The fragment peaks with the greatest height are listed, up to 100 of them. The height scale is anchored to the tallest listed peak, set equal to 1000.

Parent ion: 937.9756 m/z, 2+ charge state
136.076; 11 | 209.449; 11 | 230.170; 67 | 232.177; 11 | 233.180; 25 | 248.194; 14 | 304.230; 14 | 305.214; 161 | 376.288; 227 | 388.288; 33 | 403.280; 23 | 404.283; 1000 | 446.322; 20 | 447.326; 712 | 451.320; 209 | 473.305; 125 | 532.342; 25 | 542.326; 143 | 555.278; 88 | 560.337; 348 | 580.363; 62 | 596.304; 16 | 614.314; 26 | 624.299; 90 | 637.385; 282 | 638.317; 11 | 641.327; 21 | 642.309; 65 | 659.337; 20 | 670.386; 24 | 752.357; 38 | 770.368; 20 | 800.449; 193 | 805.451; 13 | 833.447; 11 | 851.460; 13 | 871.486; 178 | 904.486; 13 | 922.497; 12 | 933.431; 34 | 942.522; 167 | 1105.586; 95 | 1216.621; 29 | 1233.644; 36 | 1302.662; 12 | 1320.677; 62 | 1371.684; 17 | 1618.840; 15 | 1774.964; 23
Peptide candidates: {"(tmtpro)-VC(triox)SQYAAYGEK(tmtpro)": "90%"}
Elemental formula: C69[13C]14H129N15[15N]4O27S
Theoretical neutral mass: 1873.9377 Da
Precursor error: -0.6 ppm
Intensity explained: 63%
Protein: Vitamin D-binding protein (GC, P02774)
Precursor neutral mass: 1873.937 Da
Residues whose order the peaks leave open: none
Fragment annotation: 136.076: immonium Y, 305.214: tag ion, 376.288: a1, 404.283: b1, 451.320: y1, 555.278: b2, 580.363: y2, 614.314: a3, 624.299: b3-H2O, 637.385: y3, 642.309: b3, 752.357: b4-H2O, 770.368: b4, 800.449: y4, 871.486: y5, 933.431: b5, 942.522: y6, 1105.586: y7, 1216.621: y8-NH3, 1233.644: y8, 1302.662: y9-H2O, 1320.677: y9

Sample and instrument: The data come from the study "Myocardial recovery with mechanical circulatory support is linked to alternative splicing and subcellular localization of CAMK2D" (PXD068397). The sample material stems from Homo sapiens. The peptides come from proteins digested with trypsin. Acquisition instrument: Q Exactive HF-X. Peaks come from MaxQuant's processed lists, in which most multiply charged fragments are given as 1+.